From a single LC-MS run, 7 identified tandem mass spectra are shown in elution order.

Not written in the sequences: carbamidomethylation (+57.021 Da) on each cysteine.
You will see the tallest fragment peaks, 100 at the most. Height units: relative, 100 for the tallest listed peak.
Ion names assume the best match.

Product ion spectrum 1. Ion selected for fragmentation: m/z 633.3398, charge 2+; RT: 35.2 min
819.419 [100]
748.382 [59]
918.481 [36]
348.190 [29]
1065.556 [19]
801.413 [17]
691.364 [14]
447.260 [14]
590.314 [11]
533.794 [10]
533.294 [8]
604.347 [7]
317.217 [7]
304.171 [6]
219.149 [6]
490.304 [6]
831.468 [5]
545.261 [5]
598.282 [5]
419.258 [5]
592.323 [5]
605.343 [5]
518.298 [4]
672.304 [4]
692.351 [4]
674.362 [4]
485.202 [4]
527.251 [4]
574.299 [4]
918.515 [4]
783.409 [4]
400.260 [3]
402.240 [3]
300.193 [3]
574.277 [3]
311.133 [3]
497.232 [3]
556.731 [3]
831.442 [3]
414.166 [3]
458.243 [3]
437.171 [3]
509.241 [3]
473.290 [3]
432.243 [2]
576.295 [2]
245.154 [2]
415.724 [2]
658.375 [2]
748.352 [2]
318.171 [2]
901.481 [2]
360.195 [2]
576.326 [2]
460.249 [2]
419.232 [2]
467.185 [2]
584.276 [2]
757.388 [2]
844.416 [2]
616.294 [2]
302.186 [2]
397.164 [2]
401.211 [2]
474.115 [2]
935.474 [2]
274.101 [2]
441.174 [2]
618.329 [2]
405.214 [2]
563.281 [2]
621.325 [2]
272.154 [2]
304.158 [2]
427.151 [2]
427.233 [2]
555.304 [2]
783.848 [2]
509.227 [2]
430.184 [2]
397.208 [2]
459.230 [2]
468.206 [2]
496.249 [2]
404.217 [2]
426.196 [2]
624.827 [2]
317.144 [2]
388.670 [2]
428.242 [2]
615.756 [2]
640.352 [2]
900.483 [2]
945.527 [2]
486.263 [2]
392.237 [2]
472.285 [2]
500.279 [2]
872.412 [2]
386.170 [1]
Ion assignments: 317.217: y3, 432.243: y4, 533.294: y5, 590.314: y6, 691.364: y7, 748.382: y8, 819.419: y9, 918.481: y10, 1065.556: y11, 348.190: b3, 447.260: b4, 518.298: b5, 300.193: y3-NH3, 801.413: y9-H2O, 401.211: y9-H2O^2, 900.483: y10-H2O, 500.279: b5-H2O, 490.304: a5, 624.827: precursor-NH3^2, 274.101: int GTD, 317.144: int GTGT
Candidate sequences: {"SLFVAGTGTDLGK": "very strong"}
Elemental formula: C56H92N14O19; Mass error: -1.0 ppm; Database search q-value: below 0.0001; Source protein: ATP-dependent dethiobiotin synthetase BioD (bioD, B8GVE1); Organism: Caulobacter vibrioides; Neutral mass: 1264.665 Da

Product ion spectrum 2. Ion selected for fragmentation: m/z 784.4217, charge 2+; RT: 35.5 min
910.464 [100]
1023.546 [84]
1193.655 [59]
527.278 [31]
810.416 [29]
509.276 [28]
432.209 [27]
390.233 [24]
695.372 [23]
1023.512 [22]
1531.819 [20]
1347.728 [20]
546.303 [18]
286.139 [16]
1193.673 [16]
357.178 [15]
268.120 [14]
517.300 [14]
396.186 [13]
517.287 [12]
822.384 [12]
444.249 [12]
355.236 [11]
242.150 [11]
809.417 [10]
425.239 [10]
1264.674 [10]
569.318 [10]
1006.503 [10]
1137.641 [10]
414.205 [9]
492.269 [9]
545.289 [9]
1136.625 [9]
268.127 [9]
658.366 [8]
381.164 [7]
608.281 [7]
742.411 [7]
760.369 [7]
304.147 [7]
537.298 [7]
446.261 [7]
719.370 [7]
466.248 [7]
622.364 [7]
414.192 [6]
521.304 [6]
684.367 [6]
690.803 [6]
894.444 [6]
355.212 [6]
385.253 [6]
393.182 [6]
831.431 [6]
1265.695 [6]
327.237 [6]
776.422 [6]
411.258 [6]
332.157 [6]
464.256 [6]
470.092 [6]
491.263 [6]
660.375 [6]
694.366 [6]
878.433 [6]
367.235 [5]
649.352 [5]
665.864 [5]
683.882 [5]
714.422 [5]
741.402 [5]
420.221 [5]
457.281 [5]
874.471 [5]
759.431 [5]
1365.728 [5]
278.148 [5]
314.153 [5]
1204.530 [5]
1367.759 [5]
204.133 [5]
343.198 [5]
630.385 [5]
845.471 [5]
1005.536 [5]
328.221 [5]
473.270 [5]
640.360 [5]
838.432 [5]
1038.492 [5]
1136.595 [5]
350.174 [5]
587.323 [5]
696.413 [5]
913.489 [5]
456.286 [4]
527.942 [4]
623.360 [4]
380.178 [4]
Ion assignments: 390.233: y4, 537.298: y5, 695.372: y7, 809.417: y8, 910.464: y9, 1023.546: y10, 1136.625: y11, 1193.655: y12, 1264.674: y13, 1365.728: y14, 304.147: b3, 432.209: b5, 545.289: b6, 658.366: b7, 759.431: b8, 1005.536: y10-H2O, 1006.503: y10-NH3, 1347.728: y14-H2O, 286.139: b3-H2O, 357.178: b4-H2O, 414.192: b5-H2O, 527.278: b6-H2O, 640.360: b7-H2O, 741.402: b8-H2O, 517.300: a6, 242.150: int AGL, 328.221: int LIT, 343.198: int TAGL, 355.236: int AGLI
Candidate sequences: {"TTTAGLITNGTFSGVK": "very strong"}
Elemental formula: C68H114N18O24; Mass error: +2.2 ppm; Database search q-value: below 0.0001; Source protein: TonB-dependent maltose outer membrane transporter malA (malA, A0A0H3C8W8); Organism: Caulobacter vibrioides; Neutral mass: 1566.829 Da

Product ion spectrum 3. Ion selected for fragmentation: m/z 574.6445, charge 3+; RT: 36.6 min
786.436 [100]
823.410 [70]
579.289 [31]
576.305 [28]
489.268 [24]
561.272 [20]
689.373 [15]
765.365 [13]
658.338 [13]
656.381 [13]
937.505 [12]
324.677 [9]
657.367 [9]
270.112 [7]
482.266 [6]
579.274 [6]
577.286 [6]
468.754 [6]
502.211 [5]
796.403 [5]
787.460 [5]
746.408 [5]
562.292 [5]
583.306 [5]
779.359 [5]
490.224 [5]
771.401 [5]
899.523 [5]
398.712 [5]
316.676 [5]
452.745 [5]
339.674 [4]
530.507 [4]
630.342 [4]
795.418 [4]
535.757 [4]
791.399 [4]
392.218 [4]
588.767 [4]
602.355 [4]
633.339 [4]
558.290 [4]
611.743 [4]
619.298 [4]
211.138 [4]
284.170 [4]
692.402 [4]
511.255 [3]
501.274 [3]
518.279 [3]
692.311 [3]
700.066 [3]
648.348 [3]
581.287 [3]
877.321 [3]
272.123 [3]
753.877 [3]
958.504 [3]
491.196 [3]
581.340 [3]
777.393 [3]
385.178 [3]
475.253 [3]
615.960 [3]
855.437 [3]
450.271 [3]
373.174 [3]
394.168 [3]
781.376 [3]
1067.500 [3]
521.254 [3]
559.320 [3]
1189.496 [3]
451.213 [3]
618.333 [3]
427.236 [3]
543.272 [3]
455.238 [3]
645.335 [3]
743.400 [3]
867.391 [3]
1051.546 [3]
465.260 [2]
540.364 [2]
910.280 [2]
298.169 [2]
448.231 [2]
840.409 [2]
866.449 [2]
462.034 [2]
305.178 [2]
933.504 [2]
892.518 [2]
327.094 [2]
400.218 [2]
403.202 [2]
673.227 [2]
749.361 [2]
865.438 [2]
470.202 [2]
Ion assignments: 305.178: y3, 392.218: y4, 489.268: y5, 576.305: y6, 689.373: y7, 786.436: y8, 899.523: y9, 450.271: y9^2, 579.289: b5, 823.410: b7, 468.754: b8^2, 558.290: y6-H2O, 561.272: b5-H2O, 658.338: b6-H2O, 403.202: b7-H2O^2, 795.418: a7, 272.123: int SPS, 373.174: int SPST
Candidate sequences: {"RATYSPFLPISPSTGK": "very strong"}
Elemental formula: C79H124N20O23; Mass error: -1.8 ppm; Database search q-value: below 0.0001; Source protein: Lysine--tRNA ligase (lysS, B8GXH3); Organism: Caulobacter vibrioides; Neutral mass: 1720.912 Da

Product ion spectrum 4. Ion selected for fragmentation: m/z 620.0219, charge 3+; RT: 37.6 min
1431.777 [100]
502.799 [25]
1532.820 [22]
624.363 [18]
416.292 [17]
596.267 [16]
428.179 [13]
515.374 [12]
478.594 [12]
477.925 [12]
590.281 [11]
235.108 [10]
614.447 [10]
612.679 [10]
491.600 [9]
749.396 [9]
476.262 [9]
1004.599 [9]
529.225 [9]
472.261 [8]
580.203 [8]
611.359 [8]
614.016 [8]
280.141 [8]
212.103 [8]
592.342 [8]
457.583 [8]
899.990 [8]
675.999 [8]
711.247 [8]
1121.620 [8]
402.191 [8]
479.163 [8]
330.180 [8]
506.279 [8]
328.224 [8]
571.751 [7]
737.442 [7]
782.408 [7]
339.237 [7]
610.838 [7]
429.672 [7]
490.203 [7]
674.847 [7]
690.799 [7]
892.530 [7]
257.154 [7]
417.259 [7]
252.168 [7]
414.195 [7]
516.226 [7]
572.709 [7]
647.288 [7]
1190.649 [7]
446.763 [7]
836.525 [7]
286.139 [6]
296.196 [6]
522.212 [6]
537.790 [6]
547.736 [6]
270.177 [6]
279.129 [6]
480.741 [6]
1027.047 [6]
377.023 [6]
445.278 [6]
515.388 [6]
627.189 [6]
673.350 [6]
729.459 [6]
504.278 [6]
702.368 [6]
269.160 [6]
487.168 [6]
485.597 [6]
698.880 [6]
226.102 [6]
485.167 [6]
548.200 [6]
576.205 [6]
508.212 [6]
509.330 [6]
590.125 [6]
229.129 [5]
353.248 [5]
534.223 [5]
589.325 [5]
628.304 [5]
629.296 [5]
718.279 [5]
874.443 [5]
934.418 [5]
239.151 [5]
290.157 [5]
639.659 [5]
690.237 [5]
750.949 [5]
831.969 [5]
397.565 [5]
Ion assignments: 624.363: y6, 737.442: y7, 836.525: y8, 1004.599: y10, 502.799: y10^2, 610.838: y12^2, 1431.777: y14, 1532.820: y15, 1121.620: b11, 229.129: y2-NH3, 614.016: precursor-H2O^3, 280.141: int AHA, 414.195: int TPNT, 428.179: int PNTD, 596.267: int PNTDPA
Candidate sequences: {"LIVTPNTDPAVIAHAVAR": "strong"}
Elemental formula: C83H140N24O24; Mass error: -1.8 ppm; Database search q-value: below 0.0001; Source protein: 2-dehydro-3-deoxy-6-phosphogalactonate aldolase (CCNA_00825, A0A0H3C6E0); Organism: Caulobacter vibrioides; Neutral mass: 1857.044 Da

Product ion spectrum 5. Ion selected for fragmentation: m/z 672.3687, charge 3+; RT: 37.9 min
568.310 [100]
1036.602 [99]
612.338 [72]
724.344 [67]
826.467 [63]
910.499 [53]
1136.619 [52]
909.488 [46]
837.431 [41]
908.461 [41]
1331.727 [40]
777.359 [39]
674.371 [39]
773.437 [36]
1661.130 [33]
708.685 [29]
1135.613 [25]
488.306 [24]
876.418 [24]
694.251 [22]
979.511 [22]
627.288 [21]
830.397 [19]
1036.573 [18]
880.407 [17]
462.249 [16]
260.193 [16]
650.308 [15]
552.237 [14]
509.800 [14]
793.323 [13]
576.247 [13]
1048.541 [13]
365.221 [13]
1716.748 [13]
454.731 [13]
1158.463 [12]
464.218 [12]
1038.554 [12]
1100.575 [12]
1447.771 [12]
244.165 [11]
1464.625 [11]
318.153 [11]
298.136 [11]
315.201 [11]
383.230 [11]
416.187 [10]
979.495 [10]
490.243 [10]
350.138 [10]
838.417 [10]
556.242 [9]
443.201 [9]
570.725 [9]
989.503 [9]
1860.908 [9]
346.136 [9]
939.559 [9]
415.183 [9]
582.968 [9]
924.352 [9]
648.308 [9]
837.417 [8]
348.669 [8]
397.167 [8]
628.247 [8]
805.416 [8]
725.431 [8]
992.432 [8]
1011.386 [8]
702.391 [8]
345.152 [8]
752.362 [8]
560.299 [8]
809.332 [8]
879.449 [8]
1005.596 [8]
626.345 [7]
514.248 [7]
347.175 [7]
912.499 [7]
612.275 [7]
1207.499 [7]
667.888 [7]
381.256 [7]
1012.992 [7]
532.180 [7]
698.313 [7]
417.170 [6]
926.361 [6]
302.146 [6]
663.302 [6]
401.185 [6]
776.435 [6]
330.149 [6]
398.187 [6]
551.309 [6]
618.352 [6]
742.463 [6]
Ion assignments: 244.165: y2, 315.201: y3, 612.338: y6, 725.431: y7, 826.467: y8, 939.559: y9, 1036.602: y10, 556.242: b5, 627.288: b6, 724.344: b7, 837.431: b8, 908.461: b9, 454.731: b9^2, 979.495: b10, 702.391: b14^2, 509.800: y10-H2O^2, 383.230: int APIT, 443.201: int HYAA
Candidate sequences: {"SPHYAAPIAAPITLPAEAPK": "very strong"}
Elemental formula: C94H147N23O26; Mass error: -2.2 ppm; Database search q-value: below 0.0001; Source protein: Glycosyltransferase family 99 protein WbsX (CCNA_00669, A0A0H3C4C1); Organism: Caulobacter vibrioides; Neutral mass: 2014.084 Da
Probable co-eluting peptide: AQFSMVYDHYDPVPQHVADEVIK [z=4] - 488.306: y4, 674.371: y6, 773.437: y7, 910.499: y8, 1038.554: y9, 1135.613: y10, 1331.727: y12

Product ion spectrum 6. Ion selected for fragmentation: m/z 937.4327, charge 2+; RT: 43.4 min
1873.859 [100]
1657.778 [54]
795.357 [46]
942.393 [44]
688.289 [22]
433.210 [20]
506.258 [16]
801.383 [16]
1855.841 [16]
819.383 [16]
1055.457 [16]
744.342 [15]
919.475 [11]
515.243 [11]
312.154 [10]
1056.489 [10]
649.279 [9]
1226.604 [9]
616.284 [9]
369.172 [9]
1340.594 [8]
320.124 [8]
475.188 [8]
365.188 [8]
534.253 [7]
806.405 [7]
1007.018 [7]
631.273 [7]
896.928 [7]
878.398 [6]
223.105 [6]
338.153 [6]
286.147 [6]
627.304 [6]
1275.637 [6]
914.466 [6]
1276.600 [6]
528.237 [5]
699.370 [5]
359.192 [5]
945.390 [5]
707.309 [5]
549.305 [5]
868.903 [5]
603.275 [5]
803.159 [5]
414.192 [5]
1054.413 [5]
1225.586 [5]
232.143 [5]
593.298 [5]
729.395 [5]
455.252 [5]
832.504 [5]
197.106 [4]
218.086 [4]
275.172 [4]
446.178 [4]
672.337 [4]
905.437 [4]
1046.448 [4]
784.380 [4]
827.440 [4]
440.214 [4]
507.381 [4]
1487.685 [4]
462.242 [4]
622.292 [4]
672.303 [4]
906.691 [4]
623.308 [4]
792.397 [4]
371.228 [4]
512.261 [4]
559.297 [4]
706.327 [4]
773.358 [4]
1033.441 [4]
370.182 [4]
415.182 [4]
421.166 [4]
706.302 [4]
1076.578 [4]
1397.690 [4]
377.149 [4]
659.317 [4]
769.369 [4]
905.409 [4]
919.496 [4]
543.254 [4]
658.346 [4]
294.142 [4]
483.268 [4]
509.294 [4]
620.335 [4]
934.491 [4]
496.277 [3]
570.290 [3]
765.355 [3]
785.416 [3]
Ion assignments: 365.188: y3, 593.298: y5, 795.357: y7, 942.393: y8, 1055.457: y9, 528.237: y9^2, 1225.586: y11, 1340.594: y12, 1487.685: y13, 744.342: y13^2, 1657.778: y15, 534.253: b5, 649.279: b6, 706.302: b7, 819.383: b8, 1276.600: y12-CH4SO, 312.154: b3-H2O, 369.172: b4-H2O, 631.273: b6-H2O, 688.289: b7-H2O, 801.383: b8-H2O, 914.466: b9-H2O, 506.258: a5, 905.437: precursor-CH4SO^2, 1873.859: precursor, 320.124: int GFD, 433.210: int IGFD
Candidate sequences: {"ESIGFDGLLM[+15.9949]SDDLSMK": "very strong"}
Elemental formula: C79H128N18O30S2; Mass error: +1.2 ppm; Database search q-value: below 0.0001; Source protein: beta-N-acetylhexosaminidase (CCNA_02085, A0A0H3C9G9); Organism: Caulobacter vibrioides; Neutral mass: 1872.851 Da

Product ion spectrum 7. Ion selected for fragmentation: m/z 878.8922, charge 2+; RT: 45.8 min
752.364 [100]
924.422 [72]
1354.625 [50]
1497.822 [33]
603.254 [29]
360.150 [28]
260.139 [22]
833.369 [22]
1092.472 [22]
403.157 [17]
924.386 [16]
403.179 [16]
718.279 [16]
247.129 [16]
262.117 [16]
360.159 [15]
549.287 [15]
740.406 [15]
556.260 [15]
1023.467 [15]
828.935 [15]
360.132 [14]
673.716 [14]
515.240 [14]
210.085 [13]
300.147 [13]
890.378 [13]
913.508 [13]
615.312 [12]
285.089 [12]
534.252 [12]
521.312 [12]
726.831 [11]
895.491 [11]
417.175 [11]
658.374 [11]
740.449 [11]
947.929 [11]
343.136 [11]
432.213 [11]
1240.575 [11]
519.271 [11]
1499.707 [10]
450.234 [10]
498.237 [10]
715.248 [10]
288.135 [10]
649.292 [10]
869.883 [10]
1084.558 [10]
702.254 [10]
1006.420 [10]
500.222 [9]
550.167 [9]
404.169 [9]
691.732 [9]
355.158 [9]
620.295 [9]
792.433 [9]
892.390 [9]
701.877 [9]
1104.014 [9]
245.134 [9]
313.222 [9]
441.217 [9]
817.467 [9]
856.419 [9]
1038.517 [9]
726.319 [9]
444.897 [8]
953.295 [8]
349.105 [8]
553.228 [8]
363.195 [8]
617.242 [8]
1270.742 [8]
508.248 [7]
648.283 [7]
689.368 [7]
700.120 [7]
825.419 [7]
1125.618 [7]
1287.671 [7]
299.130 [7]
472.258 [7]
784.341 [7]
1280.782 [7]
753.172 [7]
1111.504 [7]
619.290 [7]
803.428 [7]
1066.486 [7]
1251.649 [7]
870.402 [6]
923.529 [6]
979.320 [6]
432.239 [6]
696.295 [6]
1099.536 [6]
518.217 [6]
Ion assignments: 508.248: y4, 752.364: y6, 924.422: y8, 1354.625: y11, 288.135: b2, 403.157: b3, 500.222: b4, 833.369: b6, 890.378: b7, 1092.472: y9-H2O, 620.295: y10-H2O^2, 726.319: y12-H2O^2, 260.139: a2, 869.883: precursor-H2O^2, 417.175: int GDPF, 603.254: int PFWGD
Candidate sequences: {"TWDPFWGDPFFADR": "very strong"}
Elemental formula: C86H105N19O22; Mass error: +1.0 ppm; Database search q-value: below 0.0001; Source protein: DUF4136 domain-containing protein (CCNA_00124, A0A0H3C597); Organism: Caulobacter vibrioides; Neutral mass: 1755.770 Da

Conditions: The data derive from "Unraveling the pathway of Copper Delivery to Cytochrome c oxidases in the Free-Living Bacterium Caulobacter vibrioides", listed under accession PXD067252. Organism of origin: Caulobacter vibrioides NA1000. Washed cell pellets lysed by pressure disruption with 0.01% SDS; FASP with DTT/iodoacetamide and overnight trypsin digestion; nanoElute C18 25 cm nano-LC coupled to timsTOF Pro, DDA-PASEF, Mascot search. Sample conditions: strain: NA1000; material: whole cells. Proteins were subjected to digestion with trypsin. Analysis was carried out on timsTOF Pro.